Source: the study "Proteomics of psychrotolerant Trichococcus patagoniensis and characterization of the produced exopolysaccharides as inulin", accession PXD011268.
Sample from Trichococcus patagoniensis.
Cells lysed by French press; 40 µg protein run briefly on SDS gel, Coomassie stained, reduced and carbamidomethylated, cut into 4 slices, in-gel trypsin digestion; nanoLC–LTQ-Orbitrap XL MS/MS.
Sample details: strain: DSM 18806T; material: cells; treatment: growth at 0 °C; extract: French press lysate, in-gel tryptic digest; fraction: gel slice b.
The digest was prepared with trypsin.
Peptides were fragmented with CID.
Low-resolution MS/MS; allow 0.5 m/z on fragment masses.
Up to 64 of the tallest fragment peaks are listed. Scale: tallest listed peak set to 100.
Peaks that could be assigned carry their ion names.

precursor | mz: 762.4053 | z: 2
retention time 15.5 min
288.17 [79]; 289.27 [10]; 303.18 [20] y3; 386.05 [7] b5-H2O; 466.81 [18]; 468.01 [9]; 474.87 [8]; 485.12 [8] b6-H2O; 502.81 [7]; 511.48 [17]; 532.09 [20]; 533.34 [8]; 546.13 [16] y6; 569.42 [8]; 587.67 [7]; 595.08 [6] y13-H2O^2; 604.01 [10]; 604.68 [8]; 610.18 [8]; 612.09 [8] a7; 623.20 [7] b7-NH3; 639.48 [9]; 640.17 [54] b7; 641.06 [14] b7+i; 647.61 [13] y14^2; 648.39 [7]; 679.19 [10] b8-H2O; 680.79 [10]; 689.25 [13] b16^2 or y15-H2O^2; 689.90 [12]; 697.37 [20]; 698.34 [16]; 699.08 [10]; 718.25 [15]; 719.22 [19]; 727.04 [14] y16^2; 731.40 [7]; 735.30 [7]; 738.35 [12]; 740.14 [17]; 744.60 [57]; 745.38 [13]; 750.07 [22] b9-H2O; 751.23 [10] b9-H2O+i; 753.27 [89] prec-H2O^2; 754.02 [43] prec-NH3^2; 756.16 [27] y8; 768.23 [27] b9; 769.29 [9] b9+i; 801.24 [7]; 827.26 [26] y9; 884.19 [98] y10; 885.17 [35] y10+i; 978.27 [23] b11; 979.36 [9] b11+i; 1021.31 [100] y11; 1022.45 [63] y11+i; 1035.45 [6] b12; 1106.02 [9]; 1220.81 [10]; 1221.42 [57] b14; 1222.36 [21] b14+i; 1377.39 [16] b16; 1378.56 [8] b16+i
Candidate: AGTSSVHGAPIGADGVK (strong)
Modified residues: none
Molecular formula: C64H106N20O23
Error: +14.5 ppm
Intensity explained: 65%
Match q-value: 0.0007
Protein: Transketolase (C8U37_11147, A0A2T5IJH5)
Protein positions: 257-273
Protein's organism: Trichococcus patagoniensis
Measured neutral mass: 1522.796 Da
Order taken from the database: G2-T3, S4-V6, P10-I11, A13-D14, G15-V16